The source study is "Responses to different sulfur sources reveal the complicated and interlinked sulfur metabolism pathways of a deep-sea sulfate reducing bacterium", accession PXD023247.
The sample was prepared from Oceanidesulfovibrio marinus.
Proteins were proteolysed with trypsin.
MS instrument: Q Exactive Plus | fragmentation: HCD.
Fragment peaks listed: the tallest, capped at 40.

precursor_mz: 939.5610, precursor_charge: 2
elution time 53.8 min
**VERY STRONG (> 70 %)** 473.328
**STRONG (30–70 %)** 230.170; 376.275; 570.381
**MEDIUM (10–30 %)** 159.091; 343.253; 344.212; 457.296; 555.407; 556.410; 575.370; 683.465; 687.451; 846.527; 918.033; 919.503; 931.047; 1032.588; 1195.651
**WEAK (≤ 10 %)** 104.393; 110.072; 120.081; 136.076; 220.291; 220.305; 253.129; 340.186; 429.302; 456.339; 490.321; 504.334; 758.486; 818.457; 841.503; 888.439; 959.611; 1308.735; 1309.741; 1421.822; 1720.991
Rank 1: [+229.1629]-NLLIYLTNEAQK[+229.1629] (prob. 99%)
Mods: a TMT 6/10/11-plex tag on the N-terminus and a TMT 6/10/11-plex tag on K12; Formula: C80[13C]8H146N18[15N]2O24; Calculated monoisotopic mass: 1877.1028 Da; Matched intensity: 57%; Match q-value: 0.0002; Precursor neutral mass: 1877.107 Da; Residues the ladder does not order: N8-E9
Peak assignments: 136.076 [Imm-Y]; 230.170 [cleaved tag]; 344.212 [b1]; 376.275 [y1]; 429.302 [a2]; 457.296 [b2]; 504.334 [y2]; 570.381 [b3]; 575.370 [y3]; 683.465 [b4]; 818.457 [y5]; 846.527 [b5]; 919.503 [y6]; 931.047 [precursor-NH3++]; 959.611 [b6]; 1032.588 [y7]; 1195.651 [y8]; 1308.735 [y9]; 1309.741 [y9 isotope]; 1421.822 [y10]